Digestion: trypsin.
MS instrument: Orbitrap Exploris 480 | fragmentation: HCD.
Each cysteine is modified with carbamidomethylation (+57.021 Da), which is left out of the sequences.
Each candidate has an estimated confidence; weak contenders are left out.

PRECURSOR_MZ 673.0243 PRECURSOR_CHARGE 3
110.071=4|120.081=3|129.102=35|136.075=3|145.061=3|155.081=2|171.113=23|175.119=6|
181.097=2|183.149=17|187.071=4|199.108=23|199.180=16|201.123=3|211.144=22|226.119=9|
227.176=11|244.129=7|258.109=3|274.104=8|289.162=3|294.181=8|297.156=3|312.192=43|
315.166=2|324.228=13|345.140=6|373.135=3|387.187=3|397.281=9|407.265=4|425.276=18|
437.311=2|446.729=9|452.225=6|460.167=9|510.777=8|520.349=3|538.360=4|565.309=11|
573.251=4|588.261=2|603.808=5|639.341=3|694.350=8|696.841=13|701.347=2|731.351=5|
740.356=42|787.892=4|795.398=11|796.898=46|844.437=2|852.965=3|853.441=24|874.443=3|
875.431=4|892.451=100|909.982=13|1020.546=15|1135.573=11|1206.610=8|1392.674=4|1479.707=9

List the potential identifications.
{"TPLIISGEADKPTELYNR": "99%"}

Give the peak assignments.
y7 = 892.451; y14++ = 796.898; b3 = 312.192; y13++ = 740.356; y15++ = 853.441; b2 = 199.108; a2 = 171.113; internal-PL = 211.144; b4 = 425.276; internal-PL-CO = 183.149; internal-LI-CO = 199.180; y8 = 1020.546; y12++ = 696.841; y16++ = 909.982; internal-PLI = 324.228; y9 = 1135.573; y6 = 795.398; y4 = 565.309; internal-LI = 227.176; y13 = 1479.707; a4 = 397.281; y7++ = 446.729; y10 = 1206.610; internal-SGE = 274.104; y5 = 694.350; y8++ = 510.777; b3-H2O = 294.181; internal-DK = 244.129; y3 = 452.225; y1 = 175.119; internal-SGEA = 345.140; y10++ = 603.808; y13-H2O++ = 731.351; internal-GE = 187.071; y14-H2O++ = 787.892; b5 = 538.360; y12 = 1392.674; y7-NH3 = 875.431; b4-H2O = 407.265; internal-ISGE = 387.187; internal-IS = 201.123; internal-GEAD = 373.135; y7-H2O = 874.443; y2 = 289.162; immonium Y = 136.075; y17+++ = 639.341; b5-H2O = 520.349; internal-GEA = 258.109; internal-SG = 145.061; internal-PLII = 437.311; internal-ADK = 315.166; y15-H2O++ = 844.437; b2-H2O = 181.097